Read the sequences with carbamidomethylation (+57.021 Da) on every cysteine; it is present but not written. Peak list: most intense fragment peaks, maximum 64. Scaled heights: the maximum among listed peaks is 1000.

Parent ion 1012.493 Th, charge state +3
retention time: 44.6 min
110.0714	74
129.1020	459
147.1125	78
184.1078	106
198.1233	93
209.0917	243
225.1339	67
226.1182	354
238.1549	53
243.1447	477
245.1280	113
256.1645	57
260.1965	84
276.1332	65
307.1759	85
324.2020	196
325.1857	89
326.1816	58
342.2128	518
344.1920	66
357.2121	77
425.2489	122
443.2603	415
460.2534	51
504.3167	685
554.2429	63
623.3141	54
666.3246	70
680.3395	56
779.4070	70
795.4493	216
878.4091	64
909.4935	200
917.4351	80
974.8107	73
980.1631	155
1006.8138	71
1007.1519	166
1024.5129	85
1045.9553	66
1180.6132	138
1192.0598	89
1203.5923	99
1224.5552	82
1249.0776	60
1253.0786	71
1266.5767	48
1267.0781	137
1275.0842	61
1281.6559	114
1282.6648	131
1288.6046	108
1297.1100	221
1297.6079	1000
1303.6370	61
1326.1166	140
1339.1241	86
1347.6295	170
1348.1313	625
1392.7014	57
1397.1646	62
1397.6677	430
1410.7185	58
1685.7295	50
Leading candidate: NKVTPNGYTLDQCIQTGVDNPGHPFIK with a sodium ion in place of a proton (+21.982 Da) (unlocalised), probability 40%; else something unlisted, probability 60%
Precursor neutral mass: 3034.457 Da
Peak annotations: imm. H at 110.0714; y1-H2O at 129.1020; y1 at 147.1125; b2-H2O at 225.1339; b2-NH3 at 226.1182; b2 at 243.1447; internal PF at 245.1280; y2 at 260.1965; b3-H2O at 324.2020; b3-NH3 at 325.1857; b3 at 342.2128; b4-H2O at 425.2489; b4 at 443.2603; y4 at 504.3167; y7 at 795.4493; y8 at 909.4935; b16 2+ at 917.4351; prec-NH3 3+ at 1006.8138; prec-NH3 3+ 13C at 1007.1519; b11 at 1203.5923; b23 2+ at 1266.5767; b23 2+ 13C at 1267.0781; y23-NH3 2+ at 1288.6046; y23 2+ at 1297.1100; y12 at 1303.6370; y24-NH3 2+ at 1339.1241; y24 2+ at 1347.6295; y25 2+ at 1397.1646

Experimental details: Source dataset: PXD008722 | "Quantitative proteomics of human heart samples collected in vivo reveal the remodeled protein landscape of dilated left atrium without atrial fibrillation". Taxon: Homo sapiens. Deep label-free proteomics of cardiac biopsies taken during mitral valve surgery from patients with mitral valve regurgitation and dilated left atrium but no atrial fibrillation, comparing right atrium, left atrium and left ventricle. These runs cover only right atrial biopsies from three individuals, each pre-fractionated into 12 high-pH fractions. The proteins were cleaved with trypsin. Spectra were recorded on Q Exactive using HCD fragmentation.